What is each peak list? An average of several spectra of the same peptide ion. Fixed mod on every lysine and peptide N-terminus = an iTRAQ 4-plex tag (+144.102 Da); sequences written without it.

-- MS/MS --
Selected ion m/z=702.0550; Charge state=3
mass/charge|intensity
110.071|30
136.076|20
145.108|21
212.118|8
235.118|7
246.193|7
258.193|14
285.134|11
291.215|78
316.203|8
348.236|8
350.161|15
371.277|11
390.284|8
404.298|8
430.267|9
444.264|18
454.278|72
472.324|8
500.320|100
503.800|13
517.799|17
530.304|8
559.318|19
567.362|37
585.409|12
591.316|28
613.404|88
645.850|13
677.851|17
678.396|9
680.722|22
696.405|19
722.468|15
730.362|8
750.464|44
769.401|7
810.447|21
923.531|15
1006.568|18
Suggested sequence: IIEIHHFM[Oxidation]LNELYK
Reliability: secure
Molecular formula: C93[13C]6H154N22[15N]2O24S
Explained intensity: 86%
Backbone bonds with an ion: 13 of 13
Explained peaks: b3 (500.320), b4 (613.404), y1 (291.215), y2 (454.278), b5 (750.464), y3 (567.362), imm(H) (110.071), b8^2 (591.316), parent-CH4SO^3 (680.722), tag ion (145.108), y5 (810.447), imm(Y) (136.076), y4 (696.405), b6^2 (444.264), y7-CH4SO (1006.568), b7^2 (517.799), y9^2 (677.851), y6 (923.531), a5 (722.468), b1 (258.193), y9-CH4SO^2 (645.850), a4 (585.409), b2 (371.277), internal-HF (285.134), y4-H2O (678.396), a3 (472.324), b11^2 (769.401)

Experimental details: The specimen is from Plasmodium falciparum. Fragmentation mode: HCD.